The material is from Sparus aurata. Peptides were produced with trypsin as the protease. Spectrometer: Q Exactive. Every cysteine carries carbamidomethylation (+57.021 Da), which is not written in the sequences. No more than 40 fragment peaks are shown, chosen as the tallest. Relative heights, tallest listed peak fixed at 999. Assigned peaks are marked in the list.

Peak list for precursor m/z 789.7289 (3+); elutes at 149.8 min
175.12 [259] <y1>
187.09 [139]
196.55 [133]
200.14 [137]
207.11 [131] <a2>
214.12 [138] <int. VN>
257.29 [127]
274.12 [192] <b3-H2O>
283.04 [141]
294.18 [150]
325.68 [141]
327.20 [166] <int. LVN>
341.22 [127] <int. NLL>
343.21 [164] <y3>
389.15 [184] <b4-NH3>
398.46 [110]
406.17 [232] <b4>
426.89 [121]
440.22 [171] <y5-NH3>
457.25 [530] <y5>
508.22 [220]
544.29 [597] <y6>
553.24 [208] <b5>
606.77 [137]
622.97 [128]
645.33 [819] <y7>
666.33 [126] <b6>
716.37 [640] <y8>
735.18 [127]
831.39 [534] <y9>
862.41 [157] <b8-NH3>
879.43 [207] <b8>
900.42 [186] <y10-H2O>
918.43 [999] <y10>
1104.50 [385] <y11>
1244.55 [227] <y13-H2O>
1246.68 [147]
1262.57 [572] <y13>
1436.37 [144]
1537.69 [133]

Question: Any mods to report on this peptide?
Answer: No modifications to list.

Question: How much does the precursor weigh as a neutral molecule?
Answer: 2366.165 Da, found by subtracting 1.00728 from the m/z and multiplying the difference by 3.

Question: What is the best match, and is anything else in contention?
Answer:
1) FSGNFLVNLLGTWSDATSGGPAR: 99%

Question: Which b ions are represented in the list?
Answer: b4, b5, b6 and b8.

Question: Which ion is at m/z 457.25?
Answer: The signal at m/z 457.25 corresponds to y5, namely the last 5 residues (GGPAR), charge 1+.

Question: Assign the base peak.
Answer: The ion y10 accounts for m/z 918.43: the last 10 residues (SDATSGGPAR), charge 1+.

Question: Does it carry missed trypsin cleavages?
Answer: There are none.